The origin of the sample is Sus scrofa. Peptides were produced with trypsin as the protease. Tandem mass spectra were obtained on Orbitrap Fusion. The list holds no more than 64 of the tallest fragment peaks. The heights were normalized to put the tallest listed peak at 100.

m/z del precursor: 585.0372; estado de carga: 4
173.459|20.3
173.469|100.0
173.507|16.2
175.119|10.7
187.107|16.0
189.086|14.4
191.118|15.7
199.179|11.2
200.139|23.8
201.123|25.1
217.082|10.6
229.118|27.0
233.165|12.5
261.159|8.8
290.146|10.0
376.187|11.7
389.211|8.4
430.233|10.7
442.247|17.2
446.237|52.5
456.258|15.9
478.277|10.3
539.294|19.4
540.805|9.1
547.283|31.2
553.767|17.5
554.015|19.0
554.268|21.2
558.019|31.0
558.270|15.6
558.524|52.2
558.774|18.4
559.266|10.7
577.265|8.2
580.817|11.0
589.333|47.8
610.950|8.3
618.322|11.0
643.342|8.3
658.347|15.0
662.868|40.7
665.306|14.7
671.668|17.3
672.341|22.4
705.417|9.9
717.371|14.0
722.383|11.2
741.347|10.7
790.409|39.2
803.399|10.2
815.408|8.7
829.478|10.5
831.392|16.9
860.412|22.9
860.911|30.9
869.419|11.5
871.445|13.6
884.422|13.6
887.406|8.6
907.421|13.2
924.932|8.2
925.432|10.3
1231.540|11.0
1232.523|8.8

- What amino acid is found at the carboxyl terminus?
  R, arginine.

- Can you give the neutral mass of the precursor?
  2336.120 Da. Working: subtract the proton mass 1.00728 from the m/z, then multiply by 4.

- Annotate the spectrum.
  y1 at 175.12, a2 at 201.12, b2 at 229.12, y2 at 290.15, b3 at 376.19, y3 at 389.21, y4 at 446.24, y5 at 547.28, y6 at 618.32, y13++ at 665.31, b15++ at 860.41, b15++ isotope at 860.91, y17++ at 924.93, y17++ isotope at 925.43

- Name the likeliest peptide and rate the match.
  VEFLPVHWHSSLDGDATGVDR
Assignment confidence: very strong, 99%
Alternatives: none